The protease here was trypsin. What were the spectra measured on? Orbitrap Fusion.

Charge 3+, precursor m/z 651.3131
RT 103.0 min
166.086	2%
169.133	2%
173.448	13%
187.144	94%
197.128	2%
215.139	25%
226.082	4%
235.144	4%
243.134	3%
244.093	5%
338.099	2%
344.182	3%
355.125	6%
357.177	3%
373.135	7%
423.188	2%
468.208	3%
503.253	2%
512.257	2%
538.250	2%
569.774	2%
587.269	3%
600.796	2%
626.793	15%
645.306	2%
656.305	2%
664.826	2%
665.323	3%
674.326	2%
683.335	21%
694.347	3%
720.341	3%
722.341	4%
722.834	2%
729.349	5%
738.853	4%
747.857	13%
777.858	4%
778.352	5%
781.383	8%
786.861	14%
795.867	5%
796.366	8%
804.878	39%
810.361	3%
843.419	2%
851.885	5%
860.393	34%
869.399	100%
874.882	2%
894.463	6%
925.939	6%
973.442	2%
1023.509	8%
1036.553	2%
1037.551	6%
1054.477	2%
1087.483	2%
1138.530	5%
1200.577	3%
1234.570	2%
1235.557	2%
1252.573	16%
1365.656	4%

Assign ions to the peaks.
y1 +F 166.086; y4 +KED 538.250; y5 +R 694.347; y6 +S 781.383; y7 +L 894.463; y8 +E 1023.509; y8^2+ 512.257; y9 +D 1138.530; y9^2+ 569.774; y10 +N 1252.573; y10^2+ 626.793; y11 +I 1365.656; y11^2+ 683.335; y12^2+ +E 747.857; y13^2+ +N 804.878; y14^2+ +E 869.399; y15^2+ +L 925.939; b2 +TL 215.139; b3 +E 344.182; b5 +NE 587.269; y8-H2O^2+ 503.253; y10-H2O 1234.570; y10-NH3 1235.557; y11-H2O^2+ 674.326; y12-H2O^2+ 738.853; y13-H2O^2+ 795.867; y13-NH3^2+ 796.366; y14-H2O^2+ 860.393; b2-H2O 197.128; a2 187.144; precursor-H2O^3+ 645.306; int. EN-H2O 226.082; int. LE 243.134; int. EN 244.093; int. ENE-H2O 355.125; int. LEN 357.177; int. ENE 373.135

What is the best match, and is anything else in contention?
TLENEINDELSRKEDF
Estimated confidence: very strong

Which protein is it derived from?
V-type ATP synthase alpha chain (atpA, A0AA41K8W6, Enterocloster citroniae), residues 576 to 591.

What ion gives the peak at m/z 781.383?
The peak at m/z 781.383 is assigned to y6, which represents the last 6 residues (SRKEDF), charge 1+.